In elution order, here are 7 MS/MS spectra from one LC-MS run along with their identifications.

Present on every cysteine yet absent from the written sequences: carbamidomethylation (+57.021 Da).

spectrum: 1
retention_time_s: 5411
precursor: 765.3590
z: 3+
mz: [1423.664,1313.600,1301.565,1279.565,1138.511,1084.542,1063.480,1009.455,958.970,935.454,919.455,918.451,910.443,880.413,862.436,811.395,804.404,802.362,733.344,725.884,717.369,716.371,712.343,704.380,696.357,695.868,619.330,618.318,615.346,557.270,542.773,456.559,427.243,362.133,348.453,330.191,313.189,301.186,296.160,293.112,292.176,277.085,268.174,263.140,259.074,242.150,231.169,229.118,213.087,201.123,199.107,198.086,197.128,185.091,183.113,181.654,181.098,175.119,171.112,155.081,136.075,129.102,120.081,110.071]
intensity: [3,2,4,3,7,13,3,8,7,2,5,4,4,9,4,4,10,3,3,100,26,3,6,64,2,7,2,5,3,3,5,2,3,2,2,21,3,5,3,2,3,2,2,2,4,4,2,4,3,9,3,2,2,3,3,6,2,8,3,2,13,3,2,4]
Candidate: EM(ox)TPPTPTPEAAHNPTMNVSR (confidence 0.90)
Measured neutral mass: 2293.055 Da
Order not fixed by the main ion series: E1-M2, P5-T6, P7-T8, P9-H13, P15-S20
Fragment matches:
804.404,y7
175.119,y1
958.970,y18++
712.343,y13++
110.071,H immonium
910.443,y17++
811.395,y15++
918.451,y8
259.074,b2-H2O
1423.664,y13
213.087,b2-CH4SO
277.085,b2
Probably mixed in: EVYEEFDNESLR (2+, m/z 765.34): b2 229.118, y5 618.318, y6 733.344, y7 880.413, y8 1009.455, y9 1138.511, y10 1301.565

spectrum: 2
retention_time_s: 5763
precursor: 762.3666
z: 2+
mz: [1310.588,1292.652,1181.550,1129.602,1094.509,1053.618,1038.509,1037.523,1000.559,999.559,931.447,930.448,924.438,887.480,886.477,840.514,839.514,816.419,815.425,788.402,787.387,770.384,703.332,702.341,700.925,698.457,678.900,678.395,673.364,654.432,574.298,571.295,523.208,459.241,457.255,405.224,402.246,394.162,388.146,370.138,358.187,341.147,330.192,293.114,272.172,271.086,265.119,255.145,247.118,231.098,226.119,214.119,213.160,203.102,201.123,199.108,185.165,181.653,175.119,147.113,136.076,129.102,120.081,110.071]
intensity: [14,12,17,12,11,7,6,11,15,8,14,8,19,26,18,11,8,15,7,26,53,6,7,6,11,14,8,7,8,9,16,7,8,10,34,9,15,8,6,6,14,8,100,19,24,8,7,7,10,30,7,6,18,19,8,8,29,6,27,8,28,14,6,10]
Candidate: NGDTVIHPASMEPR (confidence 0.90)
Measured neutral mass: 1522.719 Da
Order not fixed by the main ion series: N1-T4, H7-E12
Fragment matches:
175.119,y1
272.172,y2
924.438,y8
1037.523,y9
110.071,H immonium
255.145,y2-NH3
388.146,b4
370.138,b4-H2O

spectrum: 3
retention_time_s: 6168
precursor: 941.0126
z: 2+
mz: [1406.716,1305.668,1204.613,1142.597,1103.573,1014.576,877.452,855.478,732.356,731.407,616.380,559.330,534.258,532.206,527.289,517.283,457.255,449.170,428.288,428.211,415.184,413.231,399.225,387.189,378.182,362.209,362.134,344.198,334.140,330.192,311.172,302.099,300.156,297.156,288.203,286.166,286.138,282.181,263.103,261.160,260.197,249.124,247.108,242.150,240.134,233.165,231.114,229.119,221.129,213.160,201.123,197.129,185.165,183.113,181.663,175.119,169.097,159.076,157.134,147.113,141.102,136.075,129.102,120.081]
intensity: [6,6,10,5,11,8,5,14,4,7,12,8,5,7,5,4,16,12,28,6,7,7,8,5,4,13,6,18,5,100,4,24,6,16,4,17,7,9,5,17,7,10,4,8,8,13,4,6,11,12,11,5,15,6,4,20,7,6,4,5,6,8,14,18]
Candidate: LVADLQVESAPAQMPALK (confidence 0.90)
Measured neutral mass: 1880.011 Da
Order not fixed by the main ion series: L1-V2, A3-D4, L5-V7, E8-A10, P11-Q13, P15-A16
Fragment matches:
428.288,y4
185.165,a2
129.102,y1-H2O
855.478,y8
213.160,b2
559.330,y5
399.225,b4
260.197,y2
1305.668,b13-NH3
1142.597,y11
147.113,y1

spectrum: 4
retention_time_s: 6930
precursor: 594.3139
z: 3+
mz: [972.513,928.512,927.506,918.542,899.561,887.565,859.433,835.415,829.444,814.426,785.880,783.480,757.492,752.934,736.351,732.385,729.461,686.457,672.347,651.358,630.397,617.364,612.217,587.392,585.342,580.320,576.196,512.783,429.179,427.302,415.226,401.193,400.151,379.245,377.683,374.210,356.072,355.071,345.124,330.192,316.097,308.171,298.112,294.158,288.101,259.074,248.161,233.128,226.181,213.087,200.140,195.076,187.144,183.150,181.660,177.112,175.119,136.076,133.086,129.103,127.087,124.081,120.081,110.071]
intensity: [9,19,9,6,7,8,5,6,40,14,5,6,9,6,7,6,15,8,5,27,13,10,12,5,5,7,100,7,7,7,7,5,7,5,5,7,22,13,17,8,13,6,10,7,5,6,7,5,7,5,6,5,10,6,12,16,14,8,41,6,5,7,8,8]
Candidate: EM(ox)GLIGHVVPDGQALTK (confidence 0.90)
Measured neutral mass: 1779.920 Da
Order not fixed by the main ion series: E1-M2, G3-H7, G12-L15, T16-K17
Fragment matches:
829.444,y8
928.512,y9
316.097,b3-H2O
617.364,y6
110.071,H immonium
415.226,y8++
294.158,internal GHV
248.161,y2
736.351,b7-H2O
429.179,b4-H2O
732.385,y7
752.934,y15++
259.074,b2-H2O
835.415,b8-H2O
129.103,y1-H2O
308.171,internal IGH
213.087,b2-CH4SO
377.683,b7++

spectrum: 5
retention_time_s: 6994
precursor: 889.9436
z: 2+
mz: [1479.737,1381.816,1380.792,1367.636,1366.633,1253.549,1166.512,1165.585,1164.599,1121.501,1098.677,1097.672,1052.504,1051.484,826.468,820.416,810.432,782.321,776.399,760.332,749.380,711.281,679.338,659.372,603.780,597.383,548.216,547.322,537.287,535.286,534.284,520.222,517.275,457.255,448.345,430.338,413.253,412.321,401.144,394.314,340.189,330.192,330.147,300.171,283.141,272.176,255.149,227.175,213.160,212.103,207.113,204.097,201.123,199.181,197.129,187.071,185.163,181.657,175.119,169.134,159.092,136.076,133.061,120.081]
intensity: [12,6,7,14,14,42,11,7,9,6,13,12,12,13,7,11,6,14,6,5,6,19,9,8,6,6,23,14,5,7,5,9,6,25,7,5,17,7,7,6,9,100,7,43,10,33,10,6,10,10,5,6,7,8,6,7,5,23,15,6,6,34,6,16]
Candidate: WLLISDCAASDVTATR (confidence 0.99)
Measured neutral mass: 1777.873 Da
Order not fixed by the main ion series: W1-L2, C7-A8, S10-D11, V12-T15
Fragment matches:
300.171,b2
1253.549,y12
272.176,a2
413.253,b3
175.119,y1
1367.636,y13 M+1
1366.633,y13
547.322,y5
1051.484,y10
820.416,y8
1166.512,y11
159.092,W immonium
749.380,y7

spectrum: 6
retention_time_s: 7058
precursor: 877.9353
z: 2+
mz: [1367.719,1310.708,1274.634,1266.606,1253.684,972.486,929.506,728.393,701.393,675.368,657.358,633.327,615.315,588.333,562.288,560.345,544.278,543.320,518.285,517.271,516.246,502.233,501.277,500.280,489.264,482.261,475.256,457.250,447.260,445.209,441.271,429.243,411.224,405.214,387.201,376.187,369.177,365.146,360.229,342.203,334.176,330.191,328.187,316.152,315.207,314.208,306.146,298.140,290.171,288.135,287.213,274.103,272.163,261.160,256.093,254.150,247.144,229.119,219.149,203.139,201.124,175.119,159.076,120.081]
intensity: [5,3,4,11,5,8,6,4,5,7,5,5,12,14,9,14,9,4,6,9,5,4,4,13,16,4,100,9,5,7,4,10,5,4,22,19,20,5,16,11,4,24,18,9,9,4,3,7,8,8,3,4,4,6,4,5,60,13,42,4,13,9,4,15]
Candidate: SNYVYRPASLDQWR (confidence 0.90)
Measured neutral mass: 1753.856 Da
Order not fixed by the main ion series: S1-Y3, V4-R6, P7-D11, Q12-W13
Fragment matches:
489.264,y3
1266.606,b11
175.119,y1
972.486,y8
365.146,b3
1274.634,y10-NH3

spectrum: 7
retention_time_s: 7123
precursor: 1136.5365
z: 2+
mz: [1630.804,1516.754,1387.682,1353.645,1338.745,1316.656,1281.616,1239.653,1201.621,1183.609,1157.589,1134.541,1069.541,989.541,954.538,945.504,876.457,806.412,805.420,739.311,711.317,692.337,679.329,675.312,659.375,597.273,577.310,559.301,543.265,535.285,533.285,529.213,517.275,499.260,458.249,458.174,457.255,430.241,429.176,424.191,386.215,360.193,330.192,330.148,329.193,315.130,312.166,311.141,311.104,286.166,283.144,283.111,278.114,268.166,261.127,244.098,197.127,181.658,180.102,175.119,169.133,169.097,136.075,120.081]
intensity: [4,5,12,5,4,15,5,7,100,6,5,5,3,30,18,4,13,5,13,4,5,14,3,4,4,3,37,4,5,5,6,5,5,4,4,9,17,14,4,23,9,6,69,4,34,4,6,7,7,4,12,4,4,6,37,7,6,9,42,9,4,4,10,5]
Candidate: LM(ox)YFANEADPDLALDFTPGR (confidence 0.99)
Measured neutral mass: 2271.058 Da
Order not fixed by the main ion series: L1-M2, F4-E7, P10-D11, P18-G19
Fragment matches:
1201.621,y11
261.127,b2
577.310,y5
329.193,y3
989.541,y9
424.191,b3
1316.656,y12
692.337,y6
430.241,y4
876.457,y8
805.420,y7
1387.682,y13
283.144,internal YF-CO
136.075,Y immonium
175.119,y1
458.174,internal M(ox)YF
311.104,internal M(ox)Y
311.141,internal YF
1183.609,y11-H2O
312.166,y3-NH3
360.193,b3-CH4SO
197.127,b2-CH4SO
529.213,internal M(ox)YFA
120.081,F immonium
675.312,y6-NH3
315.130,internal ANE
283.111,internal M(ox)Y-CO
739.311,b6-NH3
559.301,y5-H2O

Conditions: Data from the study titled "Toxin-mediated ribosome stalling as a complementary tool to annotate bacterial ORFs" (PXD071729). The material is from Mycobacterium tuberculosis H37Rv. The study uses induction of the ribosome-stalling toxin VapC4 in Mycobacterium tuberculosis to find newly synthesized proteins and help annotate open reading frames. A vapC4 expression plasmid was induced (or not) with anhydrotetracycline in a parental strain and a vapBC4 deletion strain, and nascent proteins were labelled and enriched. Proteolytic enzyme: trypsin. For these measurements the instrument was Orbitrap Eclipse.